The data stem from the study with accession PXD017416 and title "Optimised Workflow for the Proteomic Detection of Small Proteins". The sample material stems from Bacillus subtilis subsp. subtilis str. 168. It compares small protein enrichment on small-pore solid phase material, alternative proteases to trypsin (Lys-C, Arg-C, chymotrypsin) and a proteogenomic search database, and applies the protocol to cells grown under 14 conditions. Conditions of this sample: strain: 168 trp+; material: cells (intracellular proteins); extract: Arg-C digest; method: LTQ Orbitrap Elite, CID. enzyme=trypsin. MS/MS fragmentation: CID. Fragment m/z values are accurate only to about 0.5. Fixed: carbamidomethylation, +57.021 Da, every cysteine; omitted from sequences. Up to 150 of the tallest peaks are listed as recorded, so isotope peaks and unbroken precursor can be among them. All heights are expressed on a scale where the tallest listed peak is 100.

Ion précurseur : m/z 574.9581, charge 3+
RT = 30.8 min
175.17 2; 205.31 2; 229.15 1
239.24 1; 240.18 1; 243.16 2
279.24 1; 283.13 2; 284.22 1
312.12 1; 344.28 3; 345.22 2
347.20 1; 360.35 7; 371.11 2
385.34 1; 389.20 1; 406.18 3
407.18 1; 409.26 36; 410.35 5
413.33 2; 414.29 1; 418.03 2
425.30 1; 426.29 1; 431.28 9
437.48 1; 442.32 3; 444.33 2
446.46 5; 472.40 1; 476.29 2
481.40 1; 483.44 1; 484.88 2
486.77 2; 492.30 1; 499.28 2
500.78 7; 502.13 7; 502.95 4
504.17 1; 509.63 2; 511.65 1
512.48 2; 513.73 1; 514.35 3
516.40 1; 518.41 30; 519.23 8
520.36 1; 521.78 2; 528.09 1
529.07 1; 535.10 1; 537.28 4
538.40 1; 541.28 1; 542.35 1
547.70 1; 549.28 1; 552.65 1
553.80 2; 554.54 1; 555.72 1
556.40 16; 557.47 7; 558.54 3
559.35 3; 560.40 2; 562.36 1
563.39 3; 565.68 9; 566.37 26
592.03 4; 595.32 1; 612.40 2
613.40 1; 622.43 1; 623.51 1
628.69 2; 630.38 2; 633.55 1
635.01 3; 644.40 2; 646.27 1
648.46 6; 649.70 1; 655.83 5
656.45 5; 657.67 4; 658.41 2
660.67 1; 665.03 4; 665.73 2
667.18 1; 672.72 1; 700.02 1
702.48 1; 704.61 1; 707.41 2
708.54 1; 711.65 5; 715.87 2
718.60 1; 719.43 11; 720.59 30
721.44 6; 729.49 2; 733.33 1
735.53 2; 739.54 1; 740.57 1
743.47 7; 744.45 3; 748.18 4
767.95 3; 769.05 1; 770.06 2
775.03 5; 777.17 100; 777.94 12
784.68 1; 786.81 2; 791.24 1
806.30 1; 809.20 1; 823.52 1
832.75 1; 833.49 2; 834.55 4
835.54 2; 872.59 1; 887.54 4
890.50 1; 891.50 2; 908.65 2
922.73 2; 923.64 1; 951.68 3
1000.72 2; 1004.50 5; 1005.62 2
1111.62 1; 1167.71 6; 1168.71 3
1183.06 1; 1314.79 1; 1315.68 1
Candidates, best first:
  GIIEKAGYGDYFPHR - high
Mods: none | Chemical formula: C80H115N21O22 | Theoretical neutral mass: 1721.8526 Da | Precursor error: -0.0 ppm | Bonds covered: 10 of 14 | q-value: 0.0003 | Protein's organism: Bacillus subtilis | Precursor neutral mass: 1721.852 Da
Ions assigned: 360.35 is y5++; 409.26 is y3+; 410.35 is y3+ isotope; 446.46 is y7++; 518.41 is y13+++; 556.40 is y4+; 557.47 is y4+ isotope; 592.03 is y10++; 655.83 is y11++; 719.43 is y5+; 720.59 is y12++; 775.03 is b14++; 777.17 is y13++; 834.55 is y6+; 835.54 is y6+ isotope; 1004.50 is b10+; 1005.62 is b10+ isotope; 1167.71 is b11+; 1168.71 is b11+ isotope